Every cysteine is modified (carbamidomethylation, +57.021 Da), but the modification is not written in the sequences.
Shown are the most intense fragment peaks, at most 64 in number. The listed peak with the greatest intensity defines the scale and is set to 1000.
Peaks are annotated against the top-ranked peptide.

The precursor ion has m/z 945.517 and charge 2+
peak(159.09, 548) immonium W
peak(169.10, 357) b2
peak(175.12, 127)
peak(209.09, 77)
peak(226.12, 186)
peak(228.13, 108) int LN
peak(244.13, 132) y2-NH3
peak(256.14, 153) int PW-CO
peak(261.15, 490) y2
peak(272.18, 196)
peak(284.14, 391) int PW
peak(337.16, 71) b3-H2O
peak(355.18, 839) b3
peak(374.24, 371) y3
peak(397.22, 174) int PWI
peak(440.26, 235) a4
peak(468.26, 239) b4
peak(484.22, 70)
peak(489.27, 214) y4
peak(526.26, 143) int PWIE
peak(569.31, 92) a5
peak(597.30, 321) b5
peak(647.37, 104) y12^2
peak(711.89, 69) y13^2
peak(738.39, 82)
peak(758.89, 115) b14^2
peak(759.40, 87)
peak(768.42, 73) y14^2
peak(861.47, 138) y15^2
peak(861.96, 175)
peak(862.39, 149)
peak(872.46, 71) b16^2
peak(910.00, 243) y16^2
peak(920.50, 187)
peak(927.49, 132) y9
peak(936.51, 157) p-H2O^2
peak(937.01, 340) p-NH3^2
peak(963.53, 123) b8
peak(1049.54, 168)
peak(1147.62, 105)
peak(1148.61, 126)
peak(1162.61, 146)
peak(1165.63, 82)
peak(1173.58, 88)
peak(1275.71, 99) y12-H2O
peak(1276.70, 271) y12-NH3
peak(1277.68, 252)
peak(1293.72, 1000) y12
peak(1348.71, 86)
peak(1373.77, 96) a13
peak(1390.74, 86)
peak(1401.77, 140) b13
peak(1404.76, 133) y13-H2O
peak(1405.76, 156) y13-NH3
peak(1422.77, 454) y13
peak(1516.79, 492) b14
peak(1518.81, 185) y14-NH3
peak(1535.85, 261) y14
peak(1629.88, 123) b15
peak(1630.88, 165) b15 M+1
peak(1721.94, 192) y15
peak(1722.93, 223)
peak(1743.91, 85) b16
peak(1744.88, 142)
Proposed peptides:
* APWIEPLRGPNGLDLNK [99%]
Modified residues: none; Molecular formula: C86H136N24O24; Calculated monoisotopic mass: 1889.0159 Da; Intensity explained: 78%; Order taken from the database: P6-R8, G9-L13

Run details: Peptides were generated by digestion with trypsin. The spectra were recorded on Q Exactive.